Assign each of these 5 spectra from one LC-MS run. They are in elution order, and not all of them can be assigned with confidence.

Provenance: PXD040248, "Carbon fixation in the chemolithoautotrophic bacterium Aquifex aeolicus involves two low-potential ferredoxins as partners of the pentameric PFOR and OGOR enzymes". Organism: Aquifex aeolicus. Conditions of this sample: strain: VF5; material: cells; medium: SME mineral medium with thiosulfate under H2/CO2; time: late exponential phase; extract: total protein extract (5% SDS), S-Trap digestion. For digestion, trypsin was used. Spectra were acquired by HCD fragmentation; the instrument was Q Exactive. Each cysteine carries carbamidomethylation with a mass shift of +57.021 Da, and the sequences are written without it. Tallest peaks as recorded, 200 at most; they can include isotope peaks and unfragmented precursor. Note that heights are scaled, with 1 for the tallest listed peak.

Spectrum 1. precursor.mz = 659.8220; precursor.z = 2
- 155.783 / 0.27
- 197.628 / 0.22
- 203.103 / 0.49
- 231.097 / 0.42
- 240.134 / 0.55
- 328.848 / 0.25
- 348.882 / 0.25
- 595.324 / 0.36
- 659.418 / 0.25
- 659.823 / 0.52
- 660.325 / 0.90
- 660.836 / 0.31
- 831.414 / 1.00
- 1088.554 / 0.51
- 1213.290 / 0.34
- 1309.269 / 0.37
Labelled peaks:
ion	m/z
y7	831.414
y9	1088.554
b2	231.097
a2	203.103
precursor^2	659.823
Call: TEEKPTEVEEK, probability 0.60

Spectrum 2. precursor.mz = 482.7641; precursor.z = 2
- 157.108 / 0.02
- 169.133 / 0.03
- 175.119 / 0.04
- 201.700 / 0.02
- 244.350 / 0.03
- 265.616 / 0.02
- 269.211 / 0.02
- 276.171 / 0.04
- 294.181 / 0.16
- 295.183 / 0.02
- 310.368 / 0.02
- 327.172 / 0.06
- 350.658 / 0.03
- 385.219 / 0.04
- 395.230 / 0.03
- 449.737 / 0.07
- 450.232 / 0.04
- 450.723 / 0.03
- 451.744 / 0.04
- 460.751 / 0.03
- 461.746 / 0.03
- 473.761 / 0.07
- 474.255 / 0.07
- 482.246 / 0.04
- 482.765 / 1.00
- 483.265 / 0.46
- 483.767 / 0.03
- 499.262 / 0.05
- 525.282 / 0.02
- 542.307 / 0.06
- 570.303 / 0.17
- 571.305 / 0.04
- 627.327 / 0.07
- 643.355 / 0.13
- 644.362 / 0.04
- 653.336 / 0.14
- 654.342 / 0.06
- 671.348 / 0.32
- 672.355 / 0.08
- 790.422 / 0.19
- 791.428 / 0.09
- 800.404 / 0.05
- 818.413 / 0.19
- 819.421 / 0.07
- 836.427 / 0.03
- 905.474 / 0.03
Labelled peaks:
ion	m/z
y2	294.181
y3	395.230
b3	385.219
b4	499.262
b5	570.303
b6	671.348
b7	818.413
y2-18	276.171
b6-18	653.336
b6-18^2	327.172
b7-18	800.404
a5	542.307
a6	643.355
a7	790.422
precursor-18^2	473.761
precursor-17^2	474.255
precursor^2	482.765
y2 M+1	295.183
precursor^2 M+1	483.265
precursor^2 M+2	483.767
b5 M+1	571.305
a6 M+1	644.362
b6-18 M+1	654.342
b6 M+1	672.355
a7 M+1	791.428
b7 M+1	819.421
Call: RVENATFK, probability 0.99
Calculated monoisotopic mass: 963.5138 Da

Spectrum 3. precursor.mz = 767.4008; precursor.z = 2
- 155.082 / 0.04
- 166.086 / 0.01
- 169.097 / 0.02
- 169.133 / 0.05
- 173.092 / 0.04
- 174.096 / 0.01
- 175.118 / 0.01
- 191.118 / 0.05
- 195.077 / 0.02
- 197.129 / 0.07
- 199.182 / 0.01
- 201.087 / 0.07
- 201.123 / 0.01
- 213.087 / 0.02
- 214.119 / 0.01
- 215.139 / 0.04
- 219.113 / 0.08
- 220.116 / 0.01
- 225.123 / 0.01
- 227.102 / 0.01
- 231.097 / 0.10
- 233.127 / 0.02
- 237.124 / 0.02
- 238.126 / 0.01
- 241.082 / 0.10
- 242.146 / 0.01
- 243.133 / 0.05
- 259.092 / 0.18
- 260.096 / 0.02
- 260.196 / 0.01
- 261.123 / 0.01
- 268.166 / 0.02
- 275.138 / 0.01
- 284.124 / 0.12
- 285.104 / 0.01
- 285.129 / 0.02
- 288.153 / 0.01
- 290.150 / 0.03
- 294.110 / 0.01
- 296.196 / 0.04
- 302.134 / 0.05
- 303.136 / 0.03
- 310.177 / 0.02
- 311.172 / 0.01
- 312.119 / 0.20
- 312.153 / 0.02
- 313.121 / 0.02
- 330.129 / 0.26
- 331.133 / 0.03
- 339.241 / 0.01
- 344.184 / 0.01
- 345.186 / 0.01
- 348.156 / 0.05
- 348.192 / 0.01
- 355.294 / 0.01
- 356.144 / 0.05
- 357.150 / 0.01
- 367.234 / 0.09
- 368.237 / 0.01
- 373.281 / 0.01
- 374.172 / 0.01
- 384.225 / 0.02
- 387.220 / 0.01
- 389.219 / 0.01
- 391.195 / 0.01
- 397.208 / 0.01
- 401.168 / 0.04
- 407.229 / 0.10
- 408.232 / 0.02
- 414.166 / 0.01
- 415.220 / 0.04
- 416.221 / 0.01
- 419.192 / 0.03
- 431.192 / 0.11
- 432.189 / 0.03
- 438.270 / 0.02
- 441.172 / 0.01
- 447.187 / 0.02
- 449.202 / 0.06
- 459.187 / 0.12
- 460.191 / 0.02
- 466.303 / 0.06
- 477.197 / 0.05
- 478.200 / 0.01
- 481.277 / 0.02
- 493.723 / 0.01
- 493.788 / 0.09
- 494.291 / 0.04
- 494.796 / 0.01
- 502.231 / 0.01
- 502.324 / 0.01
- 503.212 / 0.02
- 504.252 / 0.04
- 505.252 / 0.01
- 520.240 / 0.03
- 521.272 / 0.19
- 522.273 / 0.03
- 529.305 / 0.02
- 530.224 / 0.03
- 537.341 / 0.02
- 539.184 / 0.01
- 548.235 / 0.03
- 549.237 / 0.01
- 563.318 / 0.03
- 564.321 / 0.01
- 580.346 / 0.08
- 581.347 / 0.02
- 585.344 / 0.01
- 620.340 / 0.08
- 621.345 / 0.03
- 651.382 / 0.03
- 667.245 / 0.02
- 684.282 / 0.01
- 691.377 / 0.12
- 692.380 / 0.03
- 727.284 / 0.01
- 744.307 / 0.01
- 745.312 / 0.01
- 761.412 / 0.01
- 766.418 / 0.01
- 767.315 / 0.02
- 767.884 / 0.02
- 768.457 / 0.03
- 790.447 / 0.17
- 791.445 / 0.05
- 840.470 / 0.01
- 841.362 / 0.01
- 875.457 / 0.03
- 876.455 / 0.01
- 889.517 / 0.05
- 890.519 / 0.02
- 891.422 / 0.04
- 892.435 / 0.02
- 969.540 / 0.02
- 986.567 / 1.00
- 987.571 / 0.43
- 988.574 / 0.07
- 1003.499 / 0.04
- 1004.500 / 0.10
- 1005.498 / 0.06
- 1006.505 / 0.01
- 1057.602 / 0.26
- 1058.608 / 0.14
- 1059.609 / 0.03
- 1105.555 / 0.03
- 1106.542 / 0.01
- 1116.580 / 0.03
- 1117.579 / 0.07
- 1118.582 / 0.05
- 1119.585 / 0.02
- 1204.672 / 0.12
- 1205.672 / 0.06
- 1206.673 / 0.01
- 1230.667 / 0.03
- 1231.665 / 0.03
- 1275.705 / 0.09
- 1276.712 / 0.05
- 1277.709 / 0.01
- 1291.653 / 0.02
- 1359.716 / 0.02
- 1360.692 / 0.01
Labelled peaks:
ion	m/z
y2	310.177
y3	407.229
y4	521.272
y5	620.340
y6	691.377
y7	790.447
y8	889.517
y9	986.567
y9^2	493.788
y10	1057.602
y10^2	529.305
y11	1204.672
y12	1275.705
b2	259.092
b3	330.129
b4	477.197
b5	548.235
y3-18	389.219
y9-17	969.540
b2-18	241.082
b3-18	312.119
b4-18	459.187
b5-18	530.224
a2	231.097
a3	302.134
a4	449.202
a5	520.240
AP internal	169.097
PV-28 internal	169.133
EA-28 internal	173.092
AF-28 internal	191.118
PV internal	197.129
EA internal	201.087
VN internal	214.119
AF internal	219.113
PY-28 internal	233.127
PY internal	261.123
APV internal	268.166
AFA internal	290.150
PVV internal	296.196
VNP internal	311.172
EAF internal	348.156
APVV internal	367.234
VAVN internal	384.225
EAFA internal	419.192
PVVAV internal	466.303
PVVAVN internal	580.346
EA-28 internal M+1	174.096
AF internal M+1	220.116
b2 M+1	260.096
b3-18 M+1	313.121
b3 M+1	331.133
APVV internal M+1	368.237
y3 M+1	408.232
b4-18 M+1	460.191
b4 M+1	478.200
y9^2 M+1	494.291
y9^2 M+2	494.796
y4 M+1	522.273
b5 M+1	549.237
PVVAVN internal M+1	581.347
y5 M+1	621.345
y6 M+1	692.380
y7 M+1	791.445
y8 M+1	890.519
y9 M+1	987.571
y9 M+2	988.574
y10 M+1	1058.608
y10 M+2	1059.609
y11 M+1	1205.672
y11 M+2	1206.673
y12 M+1	1276.712
y12 M+2	1277.709
Call: EEAFAPVVAVNPYK, probability 0.99
Calculated monoisotopic mass: 1532.7875 Da

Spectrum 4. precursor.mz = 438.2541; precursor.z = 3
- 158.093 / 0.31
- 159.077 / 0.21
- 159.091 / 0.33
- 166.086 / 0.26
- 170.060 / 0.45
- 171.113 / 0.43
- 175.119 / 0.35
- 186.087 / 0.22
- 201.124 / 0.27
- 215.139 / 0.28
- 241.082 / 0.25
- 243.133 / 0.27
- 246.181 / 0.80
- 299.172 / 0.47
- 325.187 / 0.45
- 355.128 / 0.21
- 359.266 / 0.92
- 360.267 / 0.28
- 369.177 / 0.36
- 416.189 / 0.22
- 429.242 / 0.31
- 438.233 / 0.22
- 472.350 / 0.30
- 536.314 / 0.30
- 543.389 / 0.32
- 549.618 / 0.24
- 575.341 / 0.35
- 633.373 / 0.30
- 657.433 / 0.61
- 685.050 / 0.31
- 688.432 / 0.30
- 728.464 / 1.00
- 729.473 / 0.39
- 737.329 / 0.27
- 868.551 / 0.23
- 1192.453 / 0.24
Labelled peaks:
ion	m/z
y2	246.181
y3	359.266
y4	472.350
y5	543.389
y6	657.433
y7	728.464
b2	171.113
NAI internal	299.172
y3 M+1	360.267
y7 M+1	729.473
Call: GIEEGVANAILVK, probability 0.99
Calculated monoisotopic mass: 1311.7398 Da

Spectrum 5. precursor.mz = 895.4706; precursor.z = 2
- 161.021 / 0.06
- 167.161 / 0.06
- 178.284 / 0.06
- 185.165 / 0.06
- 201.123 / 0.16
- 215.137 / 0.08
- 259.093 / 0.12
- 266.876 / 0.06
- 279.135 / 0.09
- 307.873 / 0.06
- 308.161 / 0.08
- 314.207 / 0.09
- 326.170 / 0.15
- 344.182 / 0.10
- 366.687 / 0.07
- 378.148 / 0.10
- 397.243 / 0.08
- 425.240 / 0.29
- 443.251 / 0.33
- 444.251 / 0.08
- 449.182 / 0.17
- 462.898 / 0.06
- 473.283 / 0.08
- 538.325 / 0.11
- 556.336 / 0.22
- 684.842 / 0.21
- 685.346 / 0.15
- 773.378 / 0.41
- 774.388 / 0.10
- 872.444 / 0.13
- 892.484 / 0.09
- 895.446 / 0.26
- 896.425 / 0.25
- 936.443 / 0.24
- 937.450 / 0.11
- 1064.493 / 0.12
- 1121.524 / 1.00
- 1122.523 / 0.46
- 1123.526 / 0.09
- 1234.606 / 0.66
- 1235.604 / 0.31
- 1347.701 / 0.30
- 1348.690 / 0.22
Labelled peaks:
ion	m/z
y7	773.378
y8	936.443
y9	1064.493
y10	1121.524
y11	1234.606
y12	1347.701
b3	344.182
b4	443.251
b5	556.336
b3-18	326.170
b4-18	425.240
b5-18	538.325
a2	215.137
TV internal	201.123
EE internal	259.093
ITV internal	314.207
b4 M+1	444.251
y7 M+1	774.388
y8 M+1	937.450
y10 M+1	1122.523
y10 M+2	1123.526
y11 M+1	1235.604
Call: EITVIIGQYPEEGVSR, probability 0.90
Calculated monoisotopic mass: 1788.9258 Da